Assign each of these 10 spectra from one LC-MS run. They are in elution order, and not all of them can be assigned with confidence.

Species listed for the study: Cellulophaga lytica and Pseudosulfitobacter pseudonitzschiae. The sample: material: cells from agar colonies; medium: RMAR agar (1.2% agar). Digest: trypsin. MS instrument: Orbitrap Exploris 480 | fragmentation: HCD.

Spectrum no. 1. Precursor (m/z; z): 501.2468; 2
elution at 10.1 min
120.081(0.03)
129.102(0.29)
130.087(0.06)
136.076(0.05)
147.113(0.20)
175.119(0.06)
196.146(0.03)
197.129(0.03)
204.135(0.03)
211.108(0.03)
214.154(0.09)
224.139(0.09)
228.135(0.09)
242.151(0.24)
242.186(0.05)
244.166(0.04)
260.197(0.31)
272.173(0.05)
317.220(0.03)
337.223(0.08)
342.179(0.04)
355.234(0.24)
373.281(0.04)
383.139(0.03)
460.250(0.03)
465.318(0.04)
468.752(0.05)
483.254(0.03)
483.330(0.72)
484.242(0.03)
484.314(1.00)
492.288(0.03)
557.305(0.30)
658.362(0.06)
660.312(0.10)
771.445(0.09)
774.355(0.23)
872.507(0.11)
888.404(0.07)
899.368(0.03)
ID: LNNCPTSPR (fairly confident)
Identified fragments: 557.31 y5; 774.36 y7; 660.31 y6; 228.14 b2; 888.40 y8; 175.12 y1; 272.17 y2; 342.18 b3; 460.25 y4; 211.11 b2-17

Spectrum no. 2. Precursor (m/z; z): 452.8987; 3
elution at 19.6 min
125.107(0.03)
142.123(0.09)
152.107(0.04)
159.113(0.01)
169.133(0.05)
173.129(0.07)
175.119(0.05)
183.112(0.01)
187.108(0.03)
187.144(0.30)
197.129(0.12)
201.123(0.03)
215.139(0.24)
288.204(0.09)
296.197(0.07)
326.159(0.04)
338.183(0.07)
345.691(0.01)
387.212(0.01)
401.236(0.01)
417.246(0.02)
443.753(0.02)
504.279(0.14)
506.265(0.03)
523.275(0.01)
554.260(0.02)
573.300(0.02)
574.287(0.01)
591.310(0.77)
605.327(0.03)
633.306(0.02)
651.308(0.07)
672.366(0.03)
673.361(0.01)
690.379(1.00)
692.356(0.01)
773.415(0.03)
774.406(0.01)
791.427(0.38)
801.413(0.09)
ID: KETFVTPTDYR (leaning)
Identified fragments: 651.31 y5; 338.18 y2; 175.12 y1; 326.16 y5^2; 506.27 b4; 605.33 b5; 554.26 y4; 633.31 y5-18

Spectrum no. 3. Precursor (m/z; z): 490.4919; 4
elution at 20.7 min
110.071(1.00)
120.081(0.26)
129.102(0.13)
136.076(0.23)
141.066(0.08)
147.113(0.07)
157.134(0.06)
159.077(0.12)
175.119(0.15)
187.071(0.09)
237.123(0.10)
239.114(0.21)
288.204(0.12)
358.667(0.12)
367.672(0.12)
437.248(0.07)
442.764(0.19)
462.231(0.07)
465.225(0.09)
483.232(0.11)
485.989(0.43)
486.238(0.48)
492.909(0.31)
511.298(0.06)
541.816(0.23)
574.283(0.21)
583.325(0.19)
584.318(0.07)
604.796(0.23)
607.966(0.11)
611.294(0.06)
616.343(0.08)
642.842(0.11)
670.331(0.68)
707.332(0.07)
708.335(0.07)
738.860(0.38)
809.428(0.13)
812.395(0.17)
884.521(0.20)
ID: HTPFHNN[-17.0265]YRPQFYVR (tentative) / HTPFHN[-17.0265]NYRPQFYVR (doubtful)
Identified fragments (first sequence): 110.07 imm(H); 670.33 y10^2; 486.24 precursor-17^4; 485.99 precursor-18^4; 738.86 y11^2; 492.91 y11^3; 120.08 imm(F); 604.80 y9-17^2; 136.08 imm(Y); 239.11 b2; 574.28 y13^3; 812.40 y12^2; 175.12 y1; 809.43 y6; 358.67 b6-18^2; 367.67 b6^2; 607.97 y14^3; 483.23 b4; 465.23 b4-18; 437.25 y3; 584.32 y4

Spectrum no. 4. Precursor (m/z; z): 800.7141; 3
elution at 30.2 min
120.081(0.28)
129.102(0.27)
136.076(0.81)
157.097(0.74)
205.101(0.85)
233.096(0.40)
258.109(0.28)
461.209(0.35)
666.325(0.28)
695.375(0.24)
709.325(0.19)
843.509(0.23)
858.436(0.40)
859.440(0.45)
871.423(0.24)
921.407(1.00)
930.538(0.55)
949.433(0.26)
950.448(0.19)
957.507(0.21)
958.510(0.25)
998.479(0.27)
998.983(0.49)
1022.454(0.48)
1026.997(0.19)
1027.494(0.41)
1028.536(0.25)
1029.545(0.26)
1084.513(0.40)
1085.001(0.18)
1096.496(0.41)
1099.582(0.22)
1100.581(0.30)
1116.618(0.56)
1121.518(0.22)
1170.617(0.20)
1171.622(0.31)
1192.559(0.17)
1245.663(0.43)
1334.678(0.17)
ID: TMNGPSAQDYYAAAVYYKEAGK picked at isotope +2 (leaning) / TMN[+0.9840]GPSAQDYYAAAVYYKEAGK picked at isotope +1 (doubtful)
Identified fragments (first sequence): 205.10 a2; 136.08 imm(Y); 859.44 y7 iso1; 858.44 y7; 233.10 b2; 1171.62 y11 iso1; 1100.58 y10 iso1; 258.11 int(EAG); 129.10 y1-18; 1029.55 y9 iso1; 1028.54 y9; 958.51 y8 iso1; 695.38 y6; 1099.58 y10; 957.51 y8; 1170.62 y11

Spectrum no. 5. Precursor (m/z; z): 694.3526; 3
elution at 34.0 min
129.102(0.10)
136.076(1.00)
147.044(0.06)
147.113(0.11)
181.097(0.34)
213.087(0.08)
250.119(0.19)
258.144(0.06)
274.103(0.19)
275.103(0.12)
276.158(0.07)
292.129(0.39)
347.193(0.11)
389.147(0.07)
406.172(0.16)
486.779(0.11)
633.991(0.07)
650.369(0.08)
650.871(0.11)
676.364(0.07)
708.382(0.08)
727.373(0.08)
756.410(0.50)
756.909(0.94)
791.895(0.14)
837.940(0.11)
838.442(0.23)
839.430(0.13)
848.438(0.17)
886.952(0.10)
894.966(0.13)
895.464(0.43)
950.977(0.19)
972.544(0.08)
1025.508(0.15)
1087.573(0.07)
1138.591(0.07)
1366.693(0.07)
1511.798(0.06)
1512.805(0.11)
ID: YQNYPDIVDLRNEIAEK picked at isotope +1 (confident)
Matched intensity: 71%
Identified fragments: 136.08 imm(Y); 756.91 y13^2 iso1; 756.41 y13^2; 895.46 y15^2 iso1; 292.13 b2; 838.44 y14^2 iso1; 406.17 b3; 894.97 y15^2; 275.10 b2-17; 486.78 y8^2; 837.94 y14^2; 347.19 y3; 1512.81 y13 iso1; 650.87 y11^2 iso1; 147.11 y1; 129.10 y1-18; 972.54 y8; 213.09 int(PD); 650.37 y11^2; 276.16 y2; 1087.57 y9; 389.15 b3-17; 258.14 y2-18; 1511.80 y13

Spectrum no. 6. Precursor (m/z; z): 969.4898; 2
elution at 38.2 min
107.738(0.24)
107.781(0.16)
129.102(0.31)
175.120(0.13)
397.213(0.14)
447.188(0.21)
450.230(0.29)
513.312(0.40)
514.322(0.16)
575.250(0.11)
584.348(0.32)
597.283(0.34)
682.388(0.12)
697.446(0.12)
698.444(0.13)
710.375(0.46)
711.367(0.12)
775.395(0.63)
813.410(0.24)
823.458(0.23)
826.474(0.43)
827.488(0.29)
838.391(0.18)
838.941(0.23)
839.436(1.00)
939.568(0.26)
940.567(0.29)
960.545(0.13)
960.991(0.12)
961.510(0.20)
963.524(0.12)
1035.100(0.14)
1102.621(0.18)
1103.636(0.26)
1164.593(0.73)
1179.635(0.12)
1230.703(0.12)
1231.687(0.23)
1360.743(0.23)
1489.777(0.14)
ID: EMPGYEQYIEIAPQIR picked at isotope +1 (fairly confident)
Matched intensity: 38%
Identified fragments: 839.44 y14^2 iso1; 826.47 y7; 513.31 y4; 584.35 y5; 940.57 y8 iso1; 939.57 y8; 838.94 y14^2; 447.19 int(PGYE); 1102.62 y9; 698.44 y6 iso1; 175.12 y1; 1230.70 y10; 697.45 y6; 575.25 int(PGYEQ)

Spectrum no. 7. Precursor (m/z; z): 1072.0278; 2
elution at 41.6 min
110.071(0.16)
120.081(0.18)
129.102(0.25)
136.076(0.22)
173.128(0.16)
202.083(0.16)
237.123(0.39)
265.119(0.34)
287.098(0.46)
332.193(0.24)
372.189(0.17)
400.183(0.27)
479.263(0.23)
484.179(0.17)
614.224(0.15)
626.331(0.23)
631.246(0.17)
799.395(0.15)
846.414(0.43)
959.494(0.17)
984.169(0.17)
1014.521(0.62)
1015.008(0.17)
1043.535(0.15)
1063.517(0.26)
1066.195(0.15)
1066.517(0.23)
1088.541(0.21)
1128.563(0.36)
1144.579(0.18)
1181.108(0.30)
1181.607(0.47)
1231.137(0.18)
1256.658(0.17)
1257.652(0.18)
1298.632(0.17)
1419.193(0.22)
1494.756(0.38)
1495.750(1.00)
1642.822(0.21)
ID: SNNGQFPVQEELYDNFIK picked at isotope +1 (doubtful) / SNN[+0.9840]GQFPVQEELYDNFIK (doubtful)
Identified fragments (first sequence): 1495.75 y12 iso1; 1494.76 y12; 129.10 y1-18; 136.08 imm(Y); 120.08 imm(F); 484.18 b5-17; 1298.63 y10; 631.25 b6-17; 202.08 b2; 799.40 y6

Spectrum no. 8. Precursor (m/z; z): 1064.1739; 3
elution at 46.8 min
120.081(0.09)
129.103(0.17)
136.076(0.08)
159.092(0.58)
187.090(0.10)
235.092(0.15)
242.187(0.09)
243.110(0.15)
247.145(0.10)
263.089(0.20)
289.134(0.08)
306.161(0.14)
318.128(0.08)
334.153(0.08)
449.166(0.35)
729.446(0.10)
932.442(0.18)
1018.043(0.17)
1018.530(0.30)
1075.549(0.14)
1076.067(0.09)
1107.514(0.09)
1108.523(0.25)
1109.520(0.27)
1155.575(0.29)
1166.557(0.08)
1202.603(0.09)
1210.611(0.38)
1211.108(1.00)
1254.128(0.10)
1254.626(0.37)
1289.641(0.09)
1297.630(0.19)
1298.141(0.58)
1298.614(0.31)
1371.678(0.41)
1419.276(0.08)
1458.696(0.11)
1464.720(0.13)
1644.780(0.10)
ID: MMWFSSPC[+71.0371]N[+0.9840]PSGSVYSKEELEGLAEVLK (tentative) / MMWFSSPC[+71.0371]NPSGSVYSKEELEGLAEVLK picked at isotope +1 (tentative)
Identified fragments (first sequence): 1211.11 y22^2; 159.09 imm(W); 1298.14 y24^2; 1371.68 y25^2; 1254.63 y23^2; 449.17 b3; 263.09 b2; 129.10 y1-18; 1018.04 y19^2; 235.09 a2; 1075.55 y20^2; 1464.72 y26^2; 1202.60 y22-17^2; 242.19 y2-18; 120.08 imm(F); 1289.64 y24-17^2; 136.08 imm(Y); 318.13 int(MW)

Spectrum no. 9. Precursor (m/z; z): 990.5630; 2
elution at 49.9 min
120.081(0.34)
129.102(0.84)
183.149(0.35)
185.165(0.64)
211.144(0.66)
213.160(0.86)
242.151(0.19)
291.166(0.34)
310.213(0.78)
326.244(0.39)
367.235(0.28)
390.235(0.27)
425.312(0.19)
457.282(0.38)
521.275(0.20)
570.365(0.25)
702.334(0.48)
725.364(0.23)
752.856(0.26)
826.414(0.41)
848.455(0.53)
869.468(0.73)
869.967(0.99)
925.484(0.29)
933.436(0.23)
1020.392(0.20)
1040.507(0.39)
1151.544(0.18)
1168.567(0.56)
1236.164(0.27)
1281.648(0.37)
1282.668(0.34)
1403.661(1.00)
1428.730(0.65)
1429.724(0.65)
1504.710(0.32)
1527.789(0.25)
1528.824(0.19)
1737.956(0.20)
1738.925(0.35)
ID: KIPLVFLQDVTGFMVGSK picked at isotope +1 (confident)
Matched intensity: 53%
Identified fragments: 869.97 y16^2 iso1; 129.10 y1-18; 310.21 int(PLV); 869.47 y16^2; 1429.72 y13 iso1; 1428.73 y13; 1168.57 y11; 826.41 y8; 1040.51 y10; 457.28 int(PLVF); 1281.65 y12; 291.17 y3; 120.08 imm(F); 925.48 y9; 390.24 y4; 570.37 int(PLVFL); 1527.79 y14; 725.36 y7; 521.28 y5; 1151.54 y11-17

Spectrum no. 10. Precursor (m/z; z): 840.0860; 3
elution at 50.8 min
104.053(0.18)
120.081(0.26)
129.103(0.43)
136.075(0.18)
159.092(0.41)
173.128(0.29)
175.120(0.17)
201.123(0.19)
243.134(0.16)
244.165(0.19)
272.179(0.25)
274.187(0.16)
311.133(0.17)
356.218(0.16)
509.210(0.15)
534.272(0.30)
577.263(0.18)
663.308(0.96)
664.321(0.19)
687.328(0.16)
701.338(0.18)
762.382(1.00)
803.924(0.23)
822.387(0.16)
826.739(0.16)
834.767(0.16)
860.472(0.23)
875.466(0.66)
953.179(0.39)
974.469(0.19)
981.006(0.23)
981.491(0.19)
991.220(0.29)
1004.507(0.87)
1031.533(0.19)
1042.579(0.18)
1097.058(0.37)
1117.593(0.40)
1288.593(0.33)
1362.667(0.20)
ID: LNKVDMVDDEELLELVEMEVR (fairly confident)
Matched intensity: 48%
Identified fragments: 762.38 y6; 663.31 y5; 1004.51 y8; 875.47 y7; 1117.59 y9; 1288.59 b11; 534.27 y4; 701.34 b12^2; 104.05 imm(M); 175.12 y1; 822.39 b14^2; 274.19 y2; 243.13 int(EL); 356.22 int(ELL)